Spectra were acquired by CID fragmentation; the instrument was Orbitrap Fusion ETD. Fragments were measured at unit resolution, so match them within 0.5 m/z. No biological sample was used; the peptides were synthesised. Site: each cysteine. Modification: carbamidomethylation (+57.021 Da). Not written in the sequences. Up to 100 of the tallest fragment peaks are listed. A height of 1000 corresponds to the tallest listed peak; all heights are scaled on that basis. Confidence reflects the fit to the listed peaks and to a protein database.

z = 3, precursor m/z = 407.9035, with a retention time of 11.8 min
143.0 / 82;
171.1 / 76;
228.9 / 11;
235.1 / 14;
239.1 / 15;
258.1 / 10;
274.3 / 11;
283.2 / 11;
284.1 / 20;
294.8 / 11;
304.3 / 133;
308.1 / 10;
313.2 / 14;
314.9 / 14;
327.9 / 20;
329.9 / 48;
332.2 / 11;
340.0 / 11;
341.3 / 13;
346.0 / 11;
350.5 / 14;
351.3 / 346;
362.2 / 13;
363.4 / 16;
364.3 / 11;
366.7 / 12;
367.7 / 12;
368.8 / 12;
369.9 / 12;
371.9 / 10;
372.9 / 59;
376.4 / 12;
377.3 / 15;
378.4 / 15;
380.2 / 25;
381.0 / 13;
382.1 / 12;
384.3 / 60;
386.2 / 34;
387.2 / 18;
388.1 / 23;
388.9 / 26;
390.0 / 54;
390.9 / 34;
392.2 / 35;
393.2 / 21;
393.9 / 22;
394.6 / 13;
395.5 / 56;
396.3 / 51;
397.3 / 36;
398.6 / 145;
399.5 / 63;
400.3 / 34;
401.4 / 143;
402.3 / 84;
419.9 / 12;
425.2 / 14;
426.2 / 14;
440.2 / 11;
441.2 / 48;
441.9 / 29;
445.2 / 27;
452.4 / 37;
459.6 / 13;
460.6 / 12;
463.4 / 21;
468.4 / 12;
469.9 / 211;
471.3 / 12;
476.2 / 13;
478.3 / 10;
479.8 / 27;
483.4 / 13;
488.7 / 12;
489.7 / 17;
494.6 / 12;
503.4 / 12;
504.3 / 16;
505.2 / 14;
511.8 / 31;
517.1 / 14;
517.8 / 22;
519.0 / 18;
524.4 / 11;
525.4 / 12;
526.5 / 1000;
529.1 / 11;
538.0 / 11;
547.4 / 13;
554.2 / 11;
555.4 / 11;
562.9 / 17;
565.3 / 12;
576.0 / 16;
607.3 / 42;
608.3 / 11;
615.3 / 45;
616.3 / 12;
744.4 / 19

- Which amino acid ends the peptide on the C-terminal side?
  Arginine, written R.

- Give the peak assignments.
  a2 (143.0), b2 (171.1), y5^2+ (304.3), y9^3+ (351.3), y7^2+ (441.2), y8^2+ (469.9), y9^2+ (526.5), y5 (607.3), y5 13C (608.3), b6 (615.3), b6 13C (616.3)

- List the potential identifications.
  AVLGHHPHVVR
Match confidence: very high, 99%

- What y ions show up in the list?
  y5, y7, y8 and y9.

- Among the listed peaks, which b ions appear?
  b2 and b6.